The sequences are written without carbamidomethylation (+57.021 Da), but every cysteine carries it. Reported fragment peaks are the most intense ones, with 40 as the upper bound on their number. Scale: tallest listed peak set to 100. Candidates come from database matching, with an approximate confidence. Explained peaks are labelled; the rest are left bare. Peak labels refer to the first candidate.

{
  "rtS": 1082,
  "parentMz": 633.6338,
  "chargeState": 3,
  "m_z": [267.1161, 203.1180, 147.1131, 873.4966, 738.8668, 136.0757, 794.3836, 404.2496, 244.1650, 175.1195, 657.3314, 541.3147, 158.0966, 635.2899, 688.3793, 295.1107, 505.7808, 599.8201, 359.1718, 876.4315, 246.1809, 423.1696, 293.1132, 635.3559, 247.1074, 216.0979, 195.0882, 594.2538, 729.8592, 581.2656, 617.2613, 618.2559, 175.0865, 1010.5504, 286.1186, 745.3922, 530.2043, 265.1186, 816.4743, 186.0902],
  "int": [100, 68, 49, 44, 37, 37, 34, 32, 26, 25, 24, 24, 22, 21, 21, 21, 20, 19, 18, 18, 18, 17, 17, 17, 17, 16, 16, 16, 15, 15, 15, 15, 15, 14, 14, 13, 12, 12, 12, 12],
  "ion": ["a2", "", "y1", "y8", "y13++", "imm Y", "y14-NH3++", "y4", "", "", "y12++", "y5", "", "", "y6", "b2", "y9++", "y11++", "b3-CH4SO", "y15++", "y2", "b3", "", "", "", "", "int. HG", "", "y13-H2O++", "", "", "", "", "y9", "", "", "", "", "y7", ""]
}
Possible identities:
1. M[Oxidation]FQYDSTHGKFHGTVK (almost certain)
Theoretical neutral mass: 1897.8781 Da
Precursor error: +0.8 ppm
Matched intensity: 62%
Organism: Homo sapiens
Measured neutral mass: 1897.880 Da
Residues whose order the peaks leave open: S6-T7, G13-T14

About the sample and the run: The sample was sourced from Homo sapiens. Experimental condition: material: lung tissue; clinical group: lung squamous cell carcinoma tumor; method: label-free LC-MS/MS, Q Exactive, basic reversed-phase fractionation; fraction: bRPLC fraction 12. Note that fragmentation was by HCD.